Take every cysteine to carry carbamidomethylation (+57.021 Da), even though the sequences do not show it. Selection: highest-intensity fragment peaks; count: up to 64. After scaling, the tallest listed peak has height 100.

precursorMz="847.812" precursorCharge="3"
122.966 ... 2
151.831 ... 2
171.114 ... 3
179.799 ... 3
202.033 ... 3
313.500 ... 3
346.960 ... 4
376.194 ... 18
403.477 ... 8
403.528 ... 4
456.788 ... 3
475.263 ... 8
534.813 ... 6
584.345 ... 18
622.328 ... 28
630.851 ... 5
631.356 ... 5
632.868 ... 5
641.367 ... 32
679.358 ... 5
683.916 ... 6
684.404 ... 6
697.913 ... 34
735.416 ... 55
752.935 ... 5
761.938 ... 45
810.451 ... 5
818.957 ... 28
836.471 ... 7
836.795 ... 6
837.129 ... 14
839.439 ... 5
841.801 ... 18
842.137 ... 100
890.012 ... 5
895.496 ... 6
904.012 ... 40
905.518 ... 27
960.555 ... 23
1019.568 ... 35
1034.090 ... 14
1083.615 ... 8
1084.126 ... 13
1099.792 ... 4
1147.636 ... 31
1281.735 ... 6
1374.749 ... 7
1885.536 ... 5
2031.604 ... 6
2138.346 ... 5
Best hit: VASKGRGGLLEVNLQNGILFVNSR (confidence 90%)
Modifications: none
From protein: Protocadherin alpha-4 (PCDHA4, Q9UN74)
Measured neutral mass: 2540.414 Da
Fragment annotation: 171.114 [b2]; 376.194 [y3]; 475.263 [y4]; 534.813 [b11²⁺]; 584.345 [b12²⁺]; 622.328 [y5]; 630.851 [y11²⁺]; 631.356 [y11²⁺+i]; 641.367 [b13²⁺]; 679.358 [y12-NH3²⁺]; 697.913 [b14²⁺]; 735.416 [y6]; 752.935 [b15-H2O²⁺]; 761.938 [b15²⁺]; 810.451 [b16-NH3²⁺]; 818.957 [b16²⁺]; 841.801 [precursor-H2O³⁺]; 842.137 [precursor-NH3³⁺]; 895.496 [b18-NH3²⁺]; 904.012 [b18²⁺]; 905.518 [y8]; 960.555 [b19²⁺]; 1019.568 [y9]; 1034.090 [b20²⁺]; 1083.615 [b21²⁺]; 1084.126 [b21²⁺+i]; 1147.636 [y10]; 1281.735 [b13]; 1374.749 [y12]

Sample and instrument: Sample from Homo sapiens. The digestion used trypsin. Spectra were acquired by HCD fragmentation.